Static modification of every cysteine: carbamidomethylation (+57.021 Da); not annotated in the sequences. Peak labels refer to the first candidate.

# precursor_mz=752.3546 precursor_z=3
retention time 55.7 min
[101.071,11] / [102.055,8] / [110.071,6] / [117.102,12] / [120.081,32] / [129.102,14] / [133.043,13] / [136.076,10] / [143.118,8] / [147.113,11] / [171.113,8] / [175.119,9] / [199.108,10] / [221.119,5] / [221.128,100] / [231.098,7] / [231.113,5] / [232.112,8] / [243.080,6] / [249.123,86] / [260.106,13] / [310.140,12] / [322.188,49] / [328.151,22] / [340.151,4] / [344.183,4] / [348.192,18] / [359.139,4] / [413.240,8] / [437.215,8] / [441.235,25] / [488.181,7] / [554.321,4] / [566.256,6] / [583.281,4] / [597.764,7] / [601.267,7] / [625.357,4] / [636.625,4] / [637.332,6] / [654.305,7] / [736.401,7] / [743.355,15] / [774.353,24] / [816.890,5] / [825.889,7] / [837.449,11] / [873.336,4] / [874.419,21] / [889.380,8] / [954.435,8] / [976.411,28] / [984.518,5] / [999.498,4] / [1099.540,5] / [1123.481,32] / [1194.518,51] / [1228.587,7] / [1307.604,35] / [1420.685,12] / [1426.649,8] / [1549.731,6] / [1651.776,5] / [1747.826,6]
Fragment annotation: 175.119 (y1 +R), 322.188 (y2 +F), 437.215 (y3 +D), 566.256 (y4 +E), 774.353 (y6 +HA), 889.380 (y7 +D), 976.411 (y8 +S), 1123.481 (y9 +F), 1194.518 (y10 +A), 597.764 (y10^2), 1307.604 (y11 +I), 654.305 (y11^2), 1420.685 (y12 +I), 1549.731 (y13 +E), 825.889 (y14^2 +T), 1747.826 (y15 +P), 874.419 (y15^2), 954.435 (y16^2 +C), 636.625 (y16^3), 249.123 (b2 +TF), 348.192 (b3 +V), 816.890 (y14-H2O^2), 231.113 (b2-H2O), 221.128 (a2), 171.113 (PT-CO internal), 199.108 (PT internal), 231.098 (TE internal), 232.112 (VC-CO internal), 260.106 (VC internal), 310.140 (PTE-H2O internal), 328.151 (PTE internal), 344.183 (TEI internal), 359.139 (CPT internal), 441.235 (PTEI internal), 488.181 (CPTE internal), 554.321 (PTEII internal), 625.357 (PTEIIA internal), 102.055 (imm. E), 110.071 (imm. H), 120.081 (imm. F), 133.043 (imm. C(cam))
Peptide call: TFVCPTEIIAFSDHAEDFR [0.99]
Modified residues: only the fixed ones | Formula: C101H147N25O32S | Monoisotopic mass: 2254.0365 Da | Intensity explained: 80% | Bonds covered: 16 of 18 | Organism: Mus musculus | Neutral mass: 2254.042 Da | Peptide ends: one end was not made by the enzyme

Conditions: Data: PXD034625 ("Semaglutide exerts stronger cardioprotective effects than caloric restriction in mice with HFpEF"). The biological material was derived from Mus musculus. Sample details: material: blood plasma. Proteins were subjected to digestion with trypsin. Peptide fragmentation: HCD.